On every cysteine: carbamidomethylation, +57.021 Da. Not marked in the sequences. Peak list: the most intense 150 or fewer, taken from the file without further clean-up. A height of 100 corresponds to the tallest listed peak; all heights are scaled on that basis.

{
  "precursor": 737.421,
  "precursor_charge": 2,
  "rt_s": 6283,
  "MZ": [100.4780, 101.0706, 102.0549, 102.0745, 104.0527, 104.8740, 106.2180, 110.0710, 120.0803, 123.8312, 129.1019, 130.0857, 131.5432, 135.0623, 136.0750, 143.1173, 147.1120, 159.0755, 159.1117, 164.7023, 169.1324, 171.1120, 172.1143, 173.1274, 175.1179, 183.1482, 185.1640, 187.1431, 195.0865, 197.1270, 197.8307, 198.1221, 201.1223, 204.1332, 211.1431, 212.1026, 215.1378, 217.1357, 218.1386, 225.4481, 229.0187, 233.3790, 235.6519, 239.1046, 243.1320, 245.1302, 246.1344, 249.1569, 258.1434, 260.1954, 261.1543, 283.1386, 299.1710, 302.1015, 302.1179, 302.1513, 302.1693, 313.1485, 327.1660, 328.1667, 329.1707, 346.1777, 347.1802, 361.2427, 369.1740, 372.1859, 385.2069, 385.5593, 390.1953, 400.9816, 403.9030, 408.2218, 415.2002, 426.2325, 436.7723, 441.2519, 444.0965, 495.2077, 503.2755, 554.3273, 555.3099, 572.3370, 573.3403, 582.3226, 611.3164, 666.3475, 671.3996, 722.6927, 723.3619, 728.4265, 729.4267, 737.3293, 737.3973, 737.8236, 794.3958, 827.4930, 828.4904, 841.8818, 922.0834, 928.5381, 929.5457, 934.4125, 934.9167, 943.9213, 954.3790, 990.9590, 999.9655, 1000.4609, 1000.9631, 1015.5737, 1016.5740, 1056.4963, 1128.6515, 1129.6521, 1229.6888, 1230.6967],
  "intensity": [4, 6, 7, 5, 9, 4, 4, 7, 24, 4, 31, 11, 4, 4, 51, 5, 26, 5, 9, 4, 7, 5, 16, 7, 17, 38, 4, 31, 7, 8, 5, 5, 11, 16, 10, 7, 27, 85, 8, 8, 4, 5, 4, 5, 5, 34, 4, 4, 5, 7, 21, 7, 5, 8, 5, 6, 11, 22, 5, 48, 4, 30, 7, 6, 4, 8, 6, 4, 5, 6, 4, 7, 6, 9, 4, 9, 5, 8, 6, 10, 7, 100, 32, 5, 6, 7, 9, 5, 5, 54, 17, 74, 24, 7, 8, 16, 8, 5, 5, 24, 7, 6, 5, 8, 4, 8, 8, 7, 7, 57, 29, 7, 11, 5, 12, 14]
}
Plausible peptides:
1. MITISTVGVPNTIK	very high
Modified residues: none
Calculated monoisotopic mass: 1472.8273 Da
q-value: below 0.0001
Neutral mass: 1472.827 Da
Residues the ladder does not order: M1-I2, P10-N11
Labelled peaks: 104.0527 M immonium, 129.1019 y1-H2O, 130.0857 y1-NH3, 147.1120 y1, 169.1324 VP-CO internal, 173.1274 IS-CO internal, 187.1431 IT-CO internal, 197.1270 VP internal, 201.1223 IS internal, 212.1026 PN internal, 215.1378 IT internal, 217.1357 a2, 218.1386 a2+i, 245.1302 b2, 246.1344 b2+i, 258.1434 TVG internal, 260.1954 y2, 302.1693 TIS internal, 313.1485 PNT internal, 328.1667 b3-H2O, 329.1707 b3-H2O+i, 346.1777 b3, 347.1802 b3+i, 361.2427 y3, 426.2325 PNTI internal, 441.2519 b4-H2O, 554.3273 y5-H2O, 555.3099 y5-NH3, 572.3370 y5, 573.3403 y5+i, 671.3996 y6, 728.4265 y7, 729.4267 y7+i, 827.4930 y8, 828.4904 y8+i, 928.5381 y9, 929.5457 y9+i, 1015.5737 y10, 1016.5740 y10+i, 1128.6515 y11, 1129.6521 y11+i

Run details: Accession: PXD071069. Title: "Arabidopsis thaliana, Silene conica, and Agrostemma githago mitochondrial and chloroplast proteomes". Conditions of this sample: organism: Arabidopsis thaliana; strain: Col-0; material: purified chloroplasts from rosette leaves; time: about 9 weeks after sowing; medium: potting mix, short day (10 h light); extract: PreOmics iST lysis, S-trap tryptic digest. Protease for the digest: trypsin. The instrument was Q Exactive HF, and the fragmentation method was HCD.